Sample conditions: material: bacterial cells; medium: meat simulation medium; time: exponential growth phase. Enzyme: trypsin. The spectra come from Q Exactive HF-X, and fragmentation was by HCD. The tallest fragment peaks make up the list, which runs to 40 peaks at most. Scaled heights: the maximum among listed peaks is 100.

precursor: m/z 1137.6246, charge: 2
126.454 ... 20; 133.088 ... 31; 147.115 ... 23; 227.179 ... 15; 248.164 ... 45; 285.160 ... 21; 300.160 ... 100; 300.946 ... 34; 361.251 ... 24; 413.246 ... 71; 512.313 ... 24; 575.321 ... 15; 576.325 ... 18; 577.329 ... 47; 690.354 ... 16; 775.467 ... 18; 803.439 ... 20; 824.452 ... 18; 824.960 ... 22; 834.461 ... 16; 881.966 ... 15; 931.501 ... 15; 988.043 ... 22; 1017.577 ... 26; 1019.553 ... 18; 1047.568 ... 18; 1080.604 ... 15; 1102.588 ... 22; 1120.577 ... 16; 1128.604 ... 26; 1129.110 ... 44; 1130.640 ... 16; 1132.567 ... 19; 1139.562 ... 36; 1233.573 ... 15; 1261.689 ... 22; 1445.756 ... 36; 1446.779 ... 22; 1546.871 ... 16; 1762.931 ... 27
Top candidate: DAILVDTTGQKIEDVVSEITK
Estimated confidence: confident
PTMs: none
Molecular formula: C98H168N24O37
Calculated mass: 2273.2002 Da
Explained intensity: 56%
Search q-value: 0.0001
Interpreted peaks: y1+ +K 147.115; y2+ +T 248.164; y3+ +I 361.251; y5+ +SE 577.329; y7+ +VV 775.467; y9+ +ED 1019.553; y14+ 1546.871; y15++ +T 824.452; y16+ +D 1762.931; y16++ 881.966; y17++ +V 931.501; y18++ +L 988.043; b3+ +DAI 300.160; b4+ +L 413.246; b5+ +V 512.313; precursor-H2O++ 1128.604; precursor-NH3++ 1129.110; internal IL 227.179; y15++ isotope 824.960